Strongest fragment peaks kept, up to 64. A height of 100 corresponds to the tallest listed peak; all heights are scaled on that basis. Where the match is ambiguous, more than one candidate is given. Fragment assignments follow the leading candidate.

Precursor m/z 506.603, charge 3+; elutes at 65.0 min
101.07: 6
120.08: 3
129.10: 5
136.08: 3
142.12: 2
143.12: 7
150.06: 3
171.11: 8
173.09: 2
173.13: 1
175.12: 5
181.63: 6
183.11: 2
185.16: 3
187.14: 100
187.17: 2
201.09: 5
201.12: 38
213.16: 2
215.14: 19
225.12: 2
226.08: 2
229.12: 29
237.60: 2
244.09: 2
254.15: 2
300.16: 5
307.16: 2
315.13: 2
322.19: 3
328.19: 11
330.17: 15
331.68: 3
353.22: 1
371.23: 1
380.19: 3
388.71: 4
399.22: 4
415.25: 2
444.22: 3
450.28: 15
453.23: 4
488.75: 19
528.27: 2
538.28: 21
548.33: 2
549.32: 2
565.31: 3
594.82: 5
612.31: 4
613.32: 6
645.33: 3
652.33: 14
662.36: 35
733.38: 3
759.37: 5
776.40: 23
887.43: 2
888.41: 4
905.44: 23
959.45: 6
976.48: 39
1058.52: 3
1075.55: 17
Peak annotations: 175.12 is y1, 322.19 is y2, 450.28 is y3, 565.31 is y4, 662.36 is y5, 331.68 is y5 2+, 776.40 is y6, 388.71 is y6 2+, 905.44 is y7, 453.23 is y7 2+, 976.48 is y8, 488.75 is y8 2+, 1075.55 is y9, 538.28 is y9 2+, 594.82 is y10 2+, 652.33 is y11 2+, 215.14 is b2, 330.17 is b3, 645.33 is y5-NH3, 759.37 is y6-NH3, 380.19 is y6-NH3 2+, 887.43 is y7-H2O, 888.41 is y7-NH3, 444.22 is y7-H2O 2+, 959.45 is y8-NH3, 1058.52 is y9-NH3, 187.14 is a2, 143.12 is VA-CO internal, 171.11 is VA internal, 173.09 is AE-CO internal, 185.16 is IV-CO internal, 201.09 is AE internal, 201.12 is LD-CO internal, 213.16 is IV internal, 226.08 is EN-H2O internal, 229.12 is LD internal, 244.09 is EN internal, 300.16 is VAE internal, 315.13 is AEN internal, 328.19 is DIV internal, 399.22 is DIVA internal, 120.08 is imm F
Rank 1: TLDIVAENPDKFR
Confidence in the match: firm
Modifications: none | Monoisotopic mass: 1516.7886 Da | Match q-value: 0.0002 | Termini: one end was not made by the enzyme | Residues the ladder does not order: T1-L2

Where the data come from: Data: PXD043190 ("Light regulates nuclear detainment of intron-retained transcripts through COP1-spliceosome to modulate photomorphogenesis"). The sample is from Arabidopsis thaliana. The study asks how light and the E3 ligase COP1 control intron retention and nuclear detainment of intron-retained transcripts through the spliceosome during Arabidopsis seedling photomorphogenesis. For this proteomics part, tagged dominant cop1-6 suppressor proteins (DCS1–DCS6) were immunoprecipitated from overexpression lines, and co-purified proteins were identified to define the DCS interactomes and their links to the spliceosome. Recorded for this sample: genotype: DCS2 overexpression (YFP tag); treatment: immunoprecipitation bait DCS2 (YFP tag). Proteolytic enzyme: trypsin. Instrument used: Orbitrap Fusion. Fragmentation used: HCD.